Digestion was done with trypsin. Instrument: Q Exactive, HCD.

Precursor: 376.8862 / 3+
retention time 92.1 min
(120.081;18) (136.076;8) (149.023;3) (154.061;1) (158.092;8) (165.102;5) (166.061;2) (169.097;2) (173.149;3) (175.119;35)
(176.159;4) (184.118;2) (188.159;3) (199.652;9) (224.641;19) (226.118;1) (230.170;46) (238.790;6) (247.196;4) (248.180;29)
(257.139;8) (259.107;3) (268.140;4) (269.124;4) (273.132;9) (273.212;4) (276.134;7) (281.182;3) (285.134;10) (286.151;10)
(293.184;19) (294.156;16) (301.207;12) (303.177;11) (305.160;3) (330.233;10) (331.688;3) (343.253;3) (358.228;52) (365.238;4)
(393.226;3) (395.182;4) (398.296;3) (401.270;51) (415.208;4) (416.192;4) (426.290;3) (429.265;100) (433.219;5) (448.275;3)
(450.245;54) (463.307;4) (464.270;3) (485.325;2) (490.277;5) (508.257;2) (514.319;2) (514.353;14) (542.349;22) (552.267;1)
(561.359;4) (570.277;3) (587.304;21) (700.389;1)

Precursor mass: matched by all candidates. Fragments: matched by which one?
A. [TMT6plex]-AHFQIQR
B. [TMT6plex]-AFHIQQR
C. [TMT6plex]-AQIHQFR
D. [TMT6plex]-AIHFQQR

Final answer: C, [TMT6plex]-AQIHQFR.

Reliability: high, 98%
Annotated peaks: 175.12 is y1; 450.25 is y3; 587.30 is y4; 294.16 is y4++; 700.39 is y5; 301.21 is b1; 429.27 is b2; 542.35 is b3; 158.09 is y1-NH3; 305.16 is y2-NH3; 433.22 is y3-NH3; 570.28 is y4-NH3; 273.21 is a1; 401.27 is a2; 514.35 is a3; 276.13 is QF internal; 120.08 is F immonium; 230.17 is tag ion